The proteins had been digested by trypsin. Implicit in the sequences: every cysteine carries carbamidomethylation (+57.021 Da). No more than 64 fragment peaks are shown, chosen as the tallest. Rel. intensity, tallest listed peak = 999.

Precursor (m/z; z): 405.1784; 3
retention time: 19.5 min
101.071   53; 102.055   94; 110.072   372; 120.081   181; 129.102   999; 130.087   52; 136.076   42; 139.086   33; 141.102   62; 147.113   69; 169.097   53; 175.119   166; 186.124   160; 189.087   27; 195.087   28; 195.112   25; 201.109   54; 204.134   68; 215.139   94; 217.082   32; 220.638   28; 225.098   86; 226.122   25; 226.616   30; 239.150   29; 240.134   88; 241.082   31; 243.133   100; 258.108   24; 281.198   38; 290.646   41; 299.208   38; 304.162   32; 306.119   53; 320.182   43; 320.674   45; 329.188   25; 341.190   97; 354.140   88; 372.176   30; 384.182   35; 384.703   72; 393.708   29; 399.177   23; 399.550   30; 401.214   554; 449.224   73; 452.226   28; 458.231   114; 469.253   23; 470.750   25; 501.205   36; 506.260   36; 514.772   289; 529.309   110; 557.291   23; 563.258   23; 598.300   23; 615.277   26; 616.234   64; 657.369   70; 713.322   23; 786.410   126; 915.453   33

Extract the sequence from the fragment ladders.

The 3+ precursor at m/z 405.1784 corresponds to a neutral mass of 1212.513 Da.

y fragments, read from the C-terminus, starting with one water and one proton (19.018):
y1 147.113: +128.095 = K
y2 204.134: +57.021 = G
y3 341.190: +137.056 = H
y4 469.253: +128.063 = Q
y5 598.300: +129.047 = E
y6 713.322: +115.022 = D
Taking the last y ion from MH+ leaves 500.20 = a gap that this step does not resolve

With a proton (1.007) as the starting point, the b ladder from the N-terminus reads:
b2 225.098: +224.091 = tentatively H + S, order unknown
b3 354.140: +129.042 = E
b4 501.205: +147.065 = F
b5 616.234: +115.029 = D

Putting the steps together: (224.091 Da)EFDEQHGK. This is not a full sequence.

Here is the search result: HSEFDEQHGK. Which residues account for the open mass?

224.091 Da is HS, whose residues add up to 224.091.
Calculated mass 1212.516 Da; observed 1212.513 Da.

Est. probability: 99%
Assignments:
129.102,y1-H2O+
110.072,immonium H
120.081,immonium F
186.124,y2-H2O+
341.190,y3+
102.055,immonium E
354.140,b3+
225.098,b2+
147.113,y1+
204.134,y2+
616.234,b5+
101.071,immonium Q
130.087,y1-NH3+
290.646,y5-H2O++
501.205,b4+
226.616,y4-NH3++
452.226,y4-NH3+
469.253,y4+
598.300,y5+
713.322,y6+
399.177,precursor-H2O+++